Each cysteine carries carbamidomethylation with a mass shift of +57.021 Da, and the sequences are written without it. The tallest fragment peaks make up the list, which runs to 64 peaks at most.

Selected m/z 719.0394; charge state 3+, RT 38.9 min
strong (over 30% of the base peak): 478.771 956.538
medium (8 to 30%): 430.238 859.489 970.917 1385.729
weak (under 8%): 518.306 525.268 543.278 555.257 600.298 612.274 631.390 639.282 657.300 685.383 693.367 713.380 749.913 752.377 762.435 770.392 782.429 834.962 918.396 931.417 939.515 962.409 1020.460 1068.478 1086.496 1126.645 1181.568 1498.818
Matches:
1. GWDQGILGSDGIPPMLTGGKR: confident
PTMs: none; Mass error: +3.3 ppm; Intensity explained: 88%; Measured neutral mass: 2154.096 Da; Residues the ladder does not order: G1-Q4, G5-I6, G8-D10, T17-R21
Explained peaks: 956.54: y9, 478.77: y9^2, 859.49: y8, 1385.73: y14, 430.24: y8^2, 1498.82: y15, 1126.65: y11, 631.39: y6, 762.44: y7, 518.31: y5, 939.52: y9-17, 1068.48: b11-18, 1086.50: b11, 657.30: b6, 749.91: y15^2, 1181.57: b12-18, 639.28: b6-18, 693.37: y14^2, 834.96: y17^2, 770.39: b7, 752.38: b7-18

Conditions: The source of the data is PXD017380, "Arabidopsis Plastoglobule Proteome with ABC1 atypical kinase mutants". Organism of origin: Arabidopsis thaliana. The study asks how loss of ABC1 atypical kinases changes the protein composition of chloroplast plastoglobules and thylakoids in Arabidopsis. Wild type and null mutants abc1k1, abc1k3 and abc1k6 were grown on soil, and plastoglobule and thylakoid proteins were separated on two gels (biological replicates). Each lane was cut into gel slices and analysed by label-free LC-MS/MS. Recorded for this sample: strain: Col-0; time: 2.5 weeks growth; medium: soil, 16 hour photoperiod. Enzyme used for proteolysis: trypsin. Spectra from Q Exactive.